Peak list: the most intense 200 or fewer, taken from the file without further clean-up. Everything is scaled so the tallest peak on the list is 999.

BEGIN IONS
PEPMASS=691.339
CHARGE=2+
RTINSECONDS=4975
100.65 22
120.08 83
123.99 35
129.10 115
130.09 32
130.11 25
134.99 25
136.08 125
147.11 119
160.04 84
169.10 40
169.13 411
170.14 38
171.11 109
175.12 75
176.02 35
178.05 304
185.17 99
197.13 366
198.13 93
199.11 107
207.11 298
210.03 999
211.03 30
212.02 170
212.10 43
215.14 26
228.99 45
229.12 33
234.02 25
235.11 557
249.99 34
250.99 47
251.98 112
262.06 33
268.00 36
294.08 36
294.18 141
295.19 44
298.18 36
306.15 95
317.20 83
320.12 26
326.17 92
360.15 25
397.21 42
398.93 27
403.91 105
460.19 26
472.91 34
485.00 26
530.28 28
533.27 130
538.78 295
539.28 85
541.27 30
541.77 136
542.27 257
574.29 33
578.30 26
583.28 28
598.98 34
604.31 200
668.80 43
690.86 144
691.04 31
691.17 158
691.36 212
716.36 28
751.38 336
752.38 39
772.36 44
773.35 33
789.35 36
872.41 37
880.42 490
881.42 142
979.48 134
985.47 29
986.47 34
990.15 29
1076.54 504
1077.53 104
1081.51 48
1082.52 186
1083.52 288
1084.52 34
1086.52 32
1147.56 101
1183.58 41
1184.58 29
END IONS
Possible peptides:
1. AYAPVEFATDAAR [confident]
Mods: none; Share of listed intensity explained: 37%; Bonds covered: 9 of 12; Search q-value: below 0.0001; Precursor neutral mass: 1380.663 Da
Annotation: 120.08: imm. F, 136.08: imm. Y, 175.12: y1, 207.11: a2, 235.11: b2, 306.15: b3, 317.20: y3, 326.17: internal PVE, 397.21: internal APVE, 533.27: y5, 538.78: y10 2+, 539.28: y10 2+ iso1, 574.29: y11 2+, 604.31: y6, 751.38: y7, 752.38: y7 iso1, 880.42: y8, 979.48: y9, 1076.54: y10, 1147.56: y11

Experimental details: Digestion was done with trypsin. Data acquired on Q Exactive.